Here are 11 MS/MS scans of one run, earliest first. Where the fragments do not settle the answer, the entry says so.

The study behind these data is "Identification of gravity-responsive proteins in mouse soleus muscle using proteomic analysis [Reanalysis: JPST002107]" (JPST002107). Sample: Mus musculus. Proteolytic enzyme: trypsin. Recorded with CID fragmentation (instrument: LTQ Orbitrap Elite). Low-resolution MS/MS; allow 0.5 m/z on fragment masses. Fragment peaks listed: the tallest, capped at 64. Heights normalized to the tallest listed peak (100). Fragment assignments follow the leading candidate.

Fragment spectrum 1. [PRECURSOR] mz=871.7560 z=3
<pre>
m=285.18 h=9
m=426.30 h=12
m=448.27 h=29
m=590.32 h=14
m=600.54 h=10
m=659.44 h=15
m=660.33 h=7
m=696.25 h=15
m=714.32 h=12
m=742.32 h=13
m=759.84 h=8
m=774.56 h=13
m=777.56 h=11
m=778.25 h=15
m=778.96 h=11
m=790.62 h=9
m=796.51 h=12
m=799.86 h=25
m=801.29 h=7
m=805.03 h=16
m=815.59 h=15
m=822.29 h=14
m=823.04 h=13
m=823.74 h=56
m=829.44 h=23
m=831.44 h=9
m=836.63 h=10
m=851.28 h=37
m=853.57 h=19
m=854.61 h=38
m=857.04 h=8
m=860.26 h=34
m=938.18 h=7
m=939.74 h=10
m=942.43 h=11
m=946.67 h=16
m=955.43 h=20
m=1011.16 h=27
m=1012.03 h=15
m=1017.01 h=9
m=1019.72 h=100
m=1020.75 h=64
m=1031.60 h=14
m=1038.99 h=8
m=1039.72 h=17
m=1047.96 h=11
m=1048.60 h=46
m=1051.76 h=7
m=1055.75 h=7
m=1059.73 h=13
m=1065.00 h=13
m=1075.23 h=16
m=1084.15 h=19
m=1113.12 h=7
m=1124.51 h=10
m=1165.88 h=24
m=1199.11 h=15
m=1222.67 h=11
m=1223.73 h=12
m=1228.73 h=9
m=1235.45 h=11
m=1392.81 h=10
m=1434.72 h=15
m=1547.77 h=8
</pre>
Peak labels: 600.54 [y5] | 714.32 [y6 +N] | 851.28 [y7 +H] | 590.32 [y10++ +LSK] | 778.25 [y13++ +YPD] | 1019.72 [y17++] | 285.18 [b2 +(+57.02)-LN] | 448.27 [b3 +Y] | 801.29 [b6 +KPQ] | 1059.73 [b8 +EE] | 1222.67 [b9 +Y] | 1434.72 [b11 +PD] | 1547.77 [b12 +L] | 774.56 [b12++] | 1065.00 [b17++] | 1048.60 [y9-H2O] | 1055.75 [b17-H2O++] | 1031.60 [a8] | 426.30 [y7++ or y11-H2O+++] | 696.25 [y12++ or y6-H2O]
Shortlist:
- (+57.02)-LNYKPQEEYPDLSKHNNHMAK | 0.70
- other | 0.30

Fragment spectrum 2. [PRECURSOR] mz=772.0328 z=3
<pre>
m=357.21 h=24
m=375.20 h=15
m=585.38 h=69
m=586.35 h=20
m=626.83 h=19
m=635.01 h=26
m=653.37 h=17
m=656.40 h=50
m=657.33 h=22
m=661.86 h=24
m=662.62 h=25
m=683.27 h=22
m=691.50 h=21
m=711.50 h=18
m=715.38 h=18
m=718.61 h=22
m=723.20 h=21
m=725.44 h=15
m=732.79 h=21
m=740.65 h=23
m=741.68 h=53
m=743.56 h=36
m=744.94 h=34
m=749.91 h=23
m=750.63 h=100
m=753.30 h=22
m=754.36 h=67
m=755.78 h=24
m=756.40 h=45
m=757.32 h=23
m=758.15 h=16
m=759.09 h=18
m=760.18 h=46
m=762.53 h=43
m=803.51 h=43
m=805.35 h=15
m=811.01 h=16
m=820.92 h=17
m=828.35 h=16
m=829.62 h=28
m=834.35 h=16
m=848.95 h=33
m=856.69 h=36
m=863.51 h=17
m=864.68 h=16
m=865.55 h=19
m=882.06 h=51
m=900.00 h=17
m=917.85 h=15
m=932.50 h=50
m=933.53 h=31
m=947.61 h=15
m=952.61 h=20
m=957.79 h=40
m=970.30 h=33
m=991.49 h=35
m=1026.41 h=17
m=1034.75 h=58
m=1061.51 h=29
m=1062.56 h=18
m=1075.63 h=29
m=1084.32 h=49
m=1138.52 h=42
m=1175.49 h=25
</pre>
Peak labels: 375.20 [y3 +EVK] | 585.38 [y5 +PI] | 656.40 [y6 +A] | 803.51 [y7 +M(+15.99)] | 932.50 [y8 +E] | 1061.51 [y9 +E] | 1175.49 [y10 +N] | 661.86 [y11++ +F] | 743.56 [y12++ +Y] | 828.35 [b8] | 991.49 [b9 +Y] | 1138.52 [b10 +F] | 626.83 [b11++ +N] | 691.50 [b12++ +E] | 755.78 [b13++ +E] | 829.62 [b14++ +M(+15.99)] | 970.30 [b17++ +API] | 1034.75 [b18++ +E] | 1084.32 [b19++ +V] | 357.21 [y3-H2O] | 754.36 [b7-NH3] | 586.35 [y5 isotope] | 657.33 [y6 isotope] | 933.53 [y8 isotope] | 1062.56 [y9 isotope]
Shortlist:
- WKAANEAGYFNEEM(+15.99)APIEVK as its M+1 isotope | 0.90
Molecular formula: C104H153N25O33S
Share of listed intensity explained: 45%
Backbone bonds with an ion: 11 of 19

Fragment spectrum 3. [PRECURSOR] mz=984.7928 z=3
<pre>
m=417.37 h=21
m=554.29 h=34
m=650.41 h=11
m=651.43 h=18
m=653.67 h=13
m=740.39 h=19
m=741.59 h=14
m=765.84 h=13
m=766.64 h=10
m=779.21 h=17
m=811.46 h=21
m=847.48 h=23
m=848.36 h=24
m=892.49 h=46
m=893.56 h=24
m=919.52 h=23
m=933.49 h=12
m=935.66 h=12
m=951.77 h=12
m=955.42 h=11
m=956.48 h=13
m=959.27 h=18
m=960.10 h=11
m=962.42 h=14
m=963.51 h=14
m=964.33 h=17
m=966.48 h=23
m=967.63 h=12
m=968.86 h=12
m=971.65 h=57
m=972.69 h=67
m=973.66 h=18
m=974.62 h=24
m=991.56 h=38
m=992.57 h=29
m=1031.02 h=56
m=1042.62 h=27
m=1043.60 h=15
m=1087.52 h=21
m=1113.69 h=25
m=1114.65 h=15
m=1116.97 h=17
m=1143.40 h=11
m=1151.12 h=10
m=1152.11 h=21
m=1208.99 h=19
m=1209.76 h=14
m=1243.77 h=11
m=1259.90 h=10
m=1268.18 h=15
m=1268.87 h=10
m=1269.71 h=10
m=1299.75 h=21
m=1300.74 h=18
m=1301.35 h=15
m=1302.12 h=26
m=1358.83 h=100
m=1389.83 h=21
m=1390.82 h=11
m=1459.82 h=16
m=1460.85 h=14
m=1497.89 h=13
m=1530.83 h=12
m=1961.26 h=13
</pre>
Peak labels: 417.37 [y4] | 554.29 [y5 +H] | 653.67 [y6 +V] | 740.39 [y7 +S] | 811.46 [y8 +A] | 971.65 [y9 +C(+57.02)] | 1042.62 [y10 +A] | 1113.69 [y11 +A] | 1299.75 [y13 +GE] | 650.41 [y13++] | 1459.82 [y14 +C(+57.02)] | 1530.83 [y15 +A] | 765.84 [y15++] | 847.48 [y16++ +Y] | 1151.12 [y22++] | 1208.99 [y23++ +D] | 1301.35 [y25++ +GQ] | 651.43 [b6] | 892.49 [b8 +QI] | 991.56 [b9 +V] | 955.42 [b18++] | 1268.18 [b24++] | 974.62 [b9-NH3] | 893.56 [b8 isotope] | 992.57 [b9 isotope] | 1043.60 [y10 isotope] | 1114.65 [y11 isotope] | 1300.74 [y13 isotope] | 1460.85 [y14 isotope]
Shortlist:
- HVNGQDQIVPGLYAC(+57.02)GEAAC(+57.02)ASVHGANR as its M+1 isotope | 0.75
- other | 0.25

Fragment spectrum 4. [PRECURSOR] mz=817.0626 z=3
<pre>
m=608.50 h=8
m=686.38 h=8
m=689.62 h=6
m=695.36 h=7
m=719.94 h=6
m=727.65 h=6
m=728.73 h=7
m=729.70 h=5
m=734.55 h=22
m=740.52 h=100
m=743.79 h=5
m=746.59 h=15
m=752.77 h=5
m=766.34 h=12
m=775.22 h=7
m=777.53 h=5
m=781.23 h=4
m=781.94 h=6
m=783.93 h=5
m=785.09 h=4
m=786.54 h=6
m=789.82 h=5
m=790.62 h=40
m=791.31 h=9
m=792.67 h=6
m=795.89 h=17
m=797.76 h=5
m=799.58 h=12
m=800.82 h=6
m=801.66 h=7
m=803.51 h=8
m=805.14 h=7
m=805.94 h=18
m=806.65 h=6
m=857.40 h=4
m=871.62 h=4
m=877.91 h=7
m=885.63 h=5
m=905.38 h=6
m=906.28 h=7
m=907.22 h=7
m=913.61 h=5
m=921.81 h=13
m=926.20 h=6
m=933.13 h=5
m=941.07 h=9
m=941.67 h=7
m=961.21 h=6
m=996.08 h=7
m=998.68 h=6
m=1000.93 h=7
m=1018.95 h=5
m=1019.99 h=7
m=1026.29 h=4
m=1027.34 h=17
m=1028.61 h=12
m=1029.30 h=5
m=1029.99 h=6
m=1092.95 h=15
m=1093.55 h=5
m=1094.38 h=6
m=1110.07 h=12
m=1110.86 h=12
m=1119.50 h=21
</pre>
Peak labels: 695.36 [y7] | 766.34 [y8 +A] | 921.81 [b19++] | 1110.07 [y23-H2O++] | 941.07 [b20-H2O++] | 1119.50 [y23++ or b11-H2O]
Shortlist:
- VIPAADLSEQISTAGTEASGTGN(+0.98)MK | 0.45
- other | 0.55

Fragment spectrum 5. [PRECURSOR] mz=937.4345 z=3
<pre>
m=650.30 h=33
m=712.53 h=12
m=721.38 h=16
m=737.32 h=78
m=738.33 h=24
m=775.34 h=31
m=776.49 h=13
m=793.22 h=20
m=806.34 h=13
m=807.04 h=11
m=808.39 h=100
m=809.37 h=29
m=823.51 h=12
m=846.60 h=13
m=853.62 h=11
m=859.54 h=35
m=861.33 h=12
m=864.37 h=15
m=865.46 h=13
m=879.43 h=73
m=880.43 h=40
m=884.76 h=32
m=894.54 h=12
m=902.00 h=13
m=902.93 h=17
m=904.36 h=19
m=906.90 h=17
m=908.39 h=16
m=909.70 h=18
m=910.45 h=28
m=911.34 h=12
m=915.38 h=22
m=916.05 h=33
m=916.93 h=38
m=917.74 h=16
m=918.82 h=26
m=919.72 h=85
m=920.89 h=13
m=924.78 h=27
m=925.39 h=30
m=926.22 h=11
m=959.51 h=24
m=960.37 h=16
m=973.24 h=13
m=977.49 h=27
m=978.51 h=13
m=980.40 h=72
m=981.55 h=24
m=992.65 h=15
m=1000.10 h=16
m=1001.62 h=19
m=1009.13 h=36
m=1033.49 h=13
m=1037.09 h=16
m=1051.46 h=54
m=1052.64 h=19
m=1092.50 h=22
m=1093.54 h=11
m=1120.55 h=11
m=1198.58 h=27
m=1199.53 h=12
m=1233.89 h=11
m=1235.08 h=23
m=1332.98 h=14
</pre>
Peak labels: 650.30 [y6] | 737.32 [y7 +S] | 808.39 [y8 +A] | 879.43 [y9 +A] | 980.40 [y10 +T] | 1051.46 [y11 +A] | 1198.58 [y12 +M(+15.99)] | 721.38 [y14++ +NE] | 859.54 [y16++ +FE] | 916.93 [y17++ +D] | 1009.13 [y19++ +AL] | 864.37 [b7] | 977.49 [b8 +L] | 1092.50 [b9 +D] | 806.34 [b13++] | 915.38 [b15++ +M(+15.99)A] | 1001.62 [b17++ +TA] | 1037.09 [b18++ +A] | 1033.49 [y11-H2O] | 775.34 [b6-H2O] | 959.51 [b8-H2O] | 738.33 [y7 isotope] | 776.49 [b6-H2O isotope] | 809.37 [y8 isotope] | 880.43 [y9 isotope] | 960.37 [b8-H2O isotope] | 978.51 [b8 isotope] | 981.55 [y10 isotope] | 1052.64 [y11 isotope] | 1093.54 [b9 isotope] | 1199.53 [y12 isotope]
Shortlist:
- EKLC(+57.02)YVALDFENEM(+15.99)ATAASSSSLEK as its M+1 isotope | 0.90
Molecular formula: C119H189N29O45S2
Share of listed intensity explained: 61%
Backbone bonds with an ion: 12 of 24

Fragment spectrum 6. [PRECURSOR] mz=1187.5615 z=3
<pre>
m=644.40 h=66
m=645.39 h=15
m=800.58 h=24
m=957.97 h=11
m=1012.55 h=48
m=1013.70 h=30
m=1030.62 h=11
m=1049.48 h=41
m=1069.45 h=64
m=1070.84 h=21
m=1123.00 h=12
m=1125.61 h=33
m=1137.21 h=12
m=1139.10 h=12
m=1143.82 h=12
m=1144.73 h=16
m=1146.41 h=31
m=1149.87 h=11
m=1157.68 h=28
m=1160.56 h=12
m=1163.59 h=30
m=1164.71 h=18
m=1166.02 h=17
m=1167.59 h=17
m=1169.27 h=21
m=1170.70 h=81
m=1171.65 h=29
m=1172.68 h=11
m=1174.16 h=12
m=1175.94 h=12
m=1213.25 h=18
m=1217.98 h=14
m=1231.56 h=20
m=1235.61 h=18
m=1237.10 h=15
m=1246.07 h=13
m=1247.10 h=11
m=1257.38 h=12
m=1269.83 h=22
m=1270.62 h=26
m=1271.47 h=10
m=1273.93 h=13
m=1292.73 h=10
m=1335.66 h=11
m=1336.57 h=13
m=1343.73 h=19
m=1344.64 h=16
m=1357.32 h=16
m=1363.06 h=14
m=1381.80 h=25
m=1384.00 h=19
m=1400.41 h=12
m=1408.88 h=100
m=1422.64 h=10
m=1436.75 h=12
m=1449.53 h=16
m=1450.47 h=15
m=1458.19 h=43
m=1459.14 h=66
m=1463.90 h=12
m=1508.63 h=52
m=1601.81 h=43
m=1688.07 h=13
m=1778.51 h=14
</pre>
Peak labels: 644.40 [y6] | 800.58 [y8 +GV] | 1012.55 [y10 +PD] | 1069.45 [y11 +G] | 1170.70 [y12 +T] | 1269.83 [y13 +V] | 1163.59 [y24++] | 1213.25 [y25++ +V] | 1270.62 [y26++ +D] | 1408.88 [y28++ +EF] | 1458.19 [y29++ +V] | 1508.63 [y30++ +T] | 1601.81 [y32++ +GE] | 1688.07 [y34++ +GD] | 1125.61 [y34+++] | 1235.61 [b12] | 1463.90 [b14 +VE] | 1146.41 [b23++] | 1459.14 [b30++] | 1049.48 [y22++ or y31+++] | 645.39 [y6 isotope] | 1013.70 [y10 isotope] | 1171.65 [y12 isotope]
Shortlist:
- SVGDGETVEFDVVEGEKGAEAAN(+0.98)VTGPDGVPVEGSR | 0.40
- other | 0.60

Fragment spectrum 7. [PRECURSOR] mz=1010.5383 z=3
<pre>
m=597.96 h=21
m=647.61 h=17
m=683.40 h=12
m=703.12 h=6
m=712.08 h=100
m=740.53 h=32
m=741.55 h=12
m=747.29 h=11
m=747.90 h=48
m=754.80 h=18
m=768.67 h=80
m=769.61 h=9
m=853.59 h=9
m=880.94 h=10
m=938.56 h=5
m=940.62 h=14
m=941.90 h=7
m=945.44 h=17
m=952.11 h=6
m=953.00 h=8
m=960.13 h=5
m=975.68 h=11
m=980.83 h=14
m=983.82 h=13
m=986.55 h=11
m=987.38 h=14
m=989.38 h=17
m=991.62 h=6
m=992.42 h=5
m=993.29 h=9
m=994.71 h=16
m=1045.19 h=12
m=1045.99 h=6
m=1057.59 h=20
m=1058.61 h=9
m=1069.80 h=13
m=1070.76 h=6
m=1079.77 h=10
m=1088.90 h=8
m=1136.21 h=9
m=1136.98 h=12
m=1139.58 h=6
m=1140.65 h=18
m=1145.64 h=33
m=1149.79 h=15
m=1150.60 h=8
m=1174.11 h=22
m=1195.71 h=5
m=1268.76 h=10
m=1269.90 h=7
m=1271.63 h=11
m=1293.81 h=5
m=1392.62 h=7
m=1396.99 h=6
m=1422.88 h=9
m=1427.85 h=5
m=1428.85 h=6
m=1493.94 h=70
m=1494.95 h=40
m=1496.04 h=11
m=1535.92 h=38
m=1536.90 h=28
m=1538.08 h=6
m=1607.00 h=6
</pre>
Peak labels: 683.40 [y6] | 740.53 [y7 +G] | 853.59 [y8 +L] | 940.62 [y9 +S] | 1069.80 [y10 +E] | 1140.65 [y11 +A] | 747.90 [y15++] | 987.38 [y19++] | 1271.63 [y25++] | 1057.59 [b11] | 597.96 [b12++ +H] | 1293.81 [b13 +V] | 647.61 [b13++] | 1422.88 [b14 +E] | 712.08 [b14++] | 1535.92 [b15 +I] | 768.67 [b15++] | 880.94 [b18++ +PGA] | 945.44 [b19++ +Q(+0.98)] | 1145.64 [b23++] | 1174.11 [b24++ +G] | 741.55 [y7 isotope] | 1058.61 [b11 isotope] | 1070.76 [y10 isotope] | 1536.90 [b15 isotope]
Shortlist:
- TALAMGADRGIHVEIPGAQ(+0.98)AESLGPLQVAR | 0.55
- TALAMGADRGIHVEIPGAQAESLGPLQVAR as its M+1 isotope | 0.35

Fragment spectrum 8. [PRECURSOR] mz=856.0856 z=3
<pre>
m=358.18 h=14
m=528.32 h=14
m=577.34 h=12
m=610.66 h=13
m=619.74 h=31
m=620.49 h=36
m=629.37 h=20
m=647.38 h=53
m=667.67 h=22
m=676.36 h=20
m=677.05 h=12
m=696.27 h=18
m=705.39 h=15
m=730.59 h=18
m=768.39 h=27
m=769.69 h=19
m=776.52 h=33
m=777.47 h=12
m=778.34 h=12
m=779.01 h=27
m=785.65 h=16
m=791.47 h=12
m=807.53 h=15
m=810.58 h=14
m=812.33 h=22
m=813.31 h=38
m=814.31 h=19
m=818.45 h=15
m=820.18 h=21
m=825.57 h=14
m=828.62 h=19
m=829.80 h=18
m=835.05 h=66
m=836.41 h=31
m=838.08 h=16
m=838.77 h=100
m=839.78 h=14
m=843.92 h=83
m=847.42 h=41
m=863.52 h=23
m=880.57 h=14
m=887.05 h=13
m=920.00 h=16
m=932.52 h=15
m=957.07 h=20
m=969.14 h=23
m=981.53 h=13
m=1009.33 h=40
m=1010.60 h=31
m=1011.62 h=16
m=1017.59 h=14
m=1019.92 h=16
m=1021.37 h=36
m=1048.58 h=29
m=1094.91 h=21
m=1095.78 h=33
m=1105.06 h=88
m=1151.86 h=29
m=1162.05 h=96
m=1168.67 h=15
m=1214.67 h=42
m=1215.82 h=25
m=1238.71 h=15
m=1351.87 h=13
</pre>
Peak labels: 358.18 [y3 +NPK] | 528.32 [y5 +GL] | 629.37 [y6 +T] | 776.52 [y7 +F] | 863.52 [y8 +S] | 1010.60 [y9 +F] | 1214.67 [y11 +GM(+15.99)] | 880.57 [b8] | 981.53 [b9 +T] | 1238.71 [b11 +EQ] | 619.74 [b11++] | 1351.87 [b12 +I] | 676.36 [b12++] | 778.34 [b14++ +GM(+15.99)] | 1019.92 [b18++] | 1095.78 [b20-H2O++] | 777.47 [y7 isotope] | 1011.62 [y9 isotope] | 1215.82 [y11 isotope]
Shortlist:
- TPGTWSHITEQIGM(+15.99)FSFTGLNPK as its M+1 isotope | 0.80
- TPGTWSHITEQ(+0.98)IGM(+15.99)FSFTGLNPK | 0.05

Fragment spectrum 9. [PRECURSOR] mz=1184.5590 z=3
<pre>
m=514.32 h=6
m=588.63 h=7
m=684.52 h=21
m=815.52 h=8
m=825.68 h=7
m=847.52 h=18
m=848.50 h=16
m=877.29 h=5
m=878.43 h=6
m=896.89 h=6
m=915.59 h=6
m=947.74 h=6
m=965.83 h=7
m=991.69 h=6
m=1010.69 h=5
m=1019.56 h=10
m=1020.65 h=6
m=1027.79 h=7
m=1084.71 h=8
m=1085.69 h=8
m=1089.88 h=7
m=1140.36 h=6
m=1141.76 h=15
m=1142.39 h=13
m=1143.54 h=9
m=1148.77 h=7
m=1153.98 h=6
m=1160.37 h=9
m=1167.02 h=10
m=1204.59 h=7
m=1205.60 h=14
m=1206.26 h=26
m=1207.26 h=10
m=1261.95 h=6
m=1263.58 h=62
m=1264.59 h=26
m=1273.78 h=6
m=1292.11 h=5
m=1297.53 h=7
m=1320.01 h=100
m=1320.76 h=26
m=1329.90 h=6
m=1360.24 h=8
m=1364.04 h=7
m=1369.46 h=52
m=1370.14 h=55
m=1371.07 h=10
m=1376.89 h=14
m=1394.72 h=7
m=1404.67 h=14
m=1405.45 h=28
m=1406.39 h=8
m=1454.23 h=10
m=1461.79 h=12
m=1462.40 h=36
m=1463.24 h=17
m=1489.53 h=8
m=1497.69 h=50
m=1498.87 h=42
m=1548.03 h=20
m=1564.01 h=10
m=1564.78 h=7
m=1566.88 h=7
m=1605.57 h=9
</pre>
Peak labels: 684.52 [y6] | 847.52 [y7 +Y] | 1019.56 [y9 +GD] | 1204.59 [y10 +K(+57.02)] | 1376.89 [y12 +TA] | 825.68 [y15++ +SGE] | 947.74 [y17++ +ML] | 1141.76 [y20++ +DC(+57.02)I] | 1205.60 [y22++ +GA] | 1263.58 [y23++ +D] | 1320.01 [y24++ +L] | 1369.46 [y25++ +V] | 1404.67 [y26++ +A] | 1461.79 [y27++ +N] | 1497.69 [y28++ +A] | 815.52 [b9] | 1142.39 [b12 +VLD] | 1360.24 [y25-H2O++] | 1020.65 [y9 isotope] | 1143.54 [b12 isotope]
Shortlist:
- AEGSDVANAVLDGADC(+57.02)IMLSGETAK(+57.02)GDYPLEAVR | 0.30
- AEGSDVANAVLDGADC(+57.02)IMLSGETAKGD(+57.02)YPLEAVR | 0.10
- other | 0.60

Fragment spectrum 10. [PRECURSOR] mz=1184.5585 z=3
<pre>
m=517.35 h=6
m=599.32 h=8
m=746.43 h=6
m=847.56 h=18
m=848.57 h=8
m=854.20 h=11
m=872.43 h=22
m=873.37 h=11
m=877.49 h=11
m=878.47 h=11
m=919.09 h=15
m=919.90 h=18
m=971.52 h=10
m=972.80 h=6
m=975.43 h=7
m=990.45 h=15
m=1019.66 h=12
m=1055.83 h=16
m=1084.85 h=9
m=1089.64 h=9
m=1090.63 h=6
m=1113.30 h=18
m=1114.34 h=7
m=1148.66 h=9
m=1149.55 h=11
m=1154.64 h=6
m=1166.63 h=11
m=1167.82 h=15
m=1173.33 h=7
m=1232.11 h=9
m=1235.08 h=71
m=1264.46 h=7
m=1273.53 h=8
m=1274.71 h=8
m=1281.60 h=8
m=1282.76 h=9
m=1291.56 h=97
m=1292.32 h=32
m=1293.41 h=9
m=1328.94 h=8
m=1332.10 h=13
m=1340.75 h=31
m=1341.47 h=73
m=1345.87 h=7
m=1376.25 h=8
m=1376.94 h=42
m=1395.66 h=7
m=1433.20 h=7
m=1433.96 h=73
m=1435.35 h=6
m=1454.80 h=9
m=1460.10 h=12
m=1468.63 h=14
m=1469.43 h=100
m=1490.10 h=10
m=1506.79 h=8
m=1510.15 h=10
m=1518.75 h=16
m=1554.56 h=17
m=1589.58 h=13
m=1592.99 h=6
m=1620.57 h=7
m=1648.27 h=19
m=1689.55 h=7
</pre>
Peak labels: 847.56 [y7] | 1019.66 [y9 +GD] | 1592.99 [y15] | 919.09 [y17++ +ML] | 975.43 [y18++ +I] | 1055.83 [y19++ +C(+57.02)] | 1113.30 [y20++ +D] | 1148.66 [y21++ +A] | 1291.56 [y24++ +LDG] | 1340.75 [y25++ +V] | 1376.25 [y26++ +A] | 1433.20 [y27++ +N] | 1468.63 [y28++ +A] | 1648.27 [y32++] | 517.35 [b5] | 872.43 [b9] | 971.52 [b10 +V] | 1167.82 [b23++] | 1689.55 [b33++] | 848.57 [y7 isotope] | 873.37 [b9 isotope]
Shortlist:
- (+57.02)-AEGSDVANAVLDGADC(+57.02)IMLSGETAKGDYPLEAVR | 0.35
- AE(+57.02)GSDVANAVLDGADC(+57.02)IMLSGETAKGDYPLEAVR | 0.15
- AEGSD(+57.02)VANAVLDGADC(+57.02)IMLSGETAKGDYPLEAVR | 0.15
- other | 0.35

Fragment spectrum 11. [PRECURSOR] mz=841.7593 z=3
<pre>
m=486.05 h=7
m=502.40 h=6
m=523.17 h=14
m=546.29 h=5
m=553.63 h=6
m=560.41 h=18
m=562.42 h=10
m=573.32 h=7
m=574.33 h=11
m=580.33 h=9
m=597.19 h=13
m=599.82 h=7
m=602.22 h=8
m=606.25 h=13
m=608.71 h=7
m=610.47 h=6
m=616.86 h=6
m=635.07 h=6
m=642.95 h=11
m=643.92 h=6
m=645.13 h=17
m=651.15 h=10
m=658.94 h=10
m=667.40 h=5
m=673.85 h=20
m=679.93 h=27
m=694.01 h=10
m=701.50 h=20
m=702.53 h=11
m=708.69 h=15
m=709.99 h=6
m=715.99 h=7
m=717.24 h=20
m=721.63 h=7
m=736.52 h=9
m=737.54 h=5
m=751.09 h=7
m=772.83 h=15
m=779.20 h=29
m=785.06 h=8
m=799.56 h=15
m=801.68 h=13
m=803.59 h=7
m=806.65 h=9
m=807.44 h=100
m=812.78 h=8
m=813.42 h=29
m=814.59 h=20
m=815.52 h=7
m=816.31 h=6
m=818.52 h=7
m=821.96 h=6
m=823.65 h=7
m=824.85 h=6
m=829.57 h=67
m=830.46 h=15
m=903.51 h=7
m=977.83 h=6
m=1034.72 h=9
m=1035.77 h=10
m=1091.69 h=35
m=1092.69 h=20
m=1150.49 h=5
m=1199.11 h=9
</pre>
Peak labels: 502.40 [y4] | 573.32 [y5 +A] | 701.50 [y6 +Q] | 977.83 [y8 +YI] | 1034.72 [y9 +G] | 1091.69 [y10 +G] | 602.22 [b5] | 829.57 [b7 +NL] | 610.47 [b10++ +KDF] | 667.40 [b11++ +N] | 717.24 [b12++ +V] | 736.52 [b13-H2O++] | 574.33 [a5] | 702.53 [y6 isotope] | 830.46 [b7 isotope]
Shortlist:
- (+57.02)-APNDFNLKDFNVGGYIQAVLDR | 0.70
- other | 0.30